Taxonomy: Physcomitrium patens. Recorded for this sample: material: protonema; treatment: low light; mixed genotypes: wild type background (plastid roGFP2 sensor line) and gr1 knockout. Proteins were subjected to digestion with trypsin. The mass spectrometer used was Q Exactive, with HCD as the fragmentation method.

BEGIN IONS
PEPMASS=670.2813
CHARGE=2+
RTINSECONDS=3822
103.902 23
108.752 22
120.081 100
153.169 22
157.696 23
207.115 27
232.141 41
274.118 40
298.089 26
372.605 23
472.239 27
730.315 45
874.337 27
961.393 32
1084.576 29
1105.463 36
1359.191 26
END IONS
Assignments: imm F 120.081 | a2 207.115 | y2 232.141 | b3-H2O 274.118 | y6 730.315 | y9 961.393 | y11 1105.463
Candidates, best first: {"FSGSGSSGYYDGR": 0.90}
PTMs: none
Molecular formula: C57H78N16O22
Theoretical neutral mass: 1338.5477 Da
Error: +0.3 ppm
Matched intensity: 56%
Bond coverage: 4 of 12
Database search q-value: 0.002
Precursor neutral mass: 1338.548 Da
Cleavage: one end was not made by the enzyme
Stretches of unproven order: F1-S2, G3-S4, G5-S7, G8-D11, G12-R13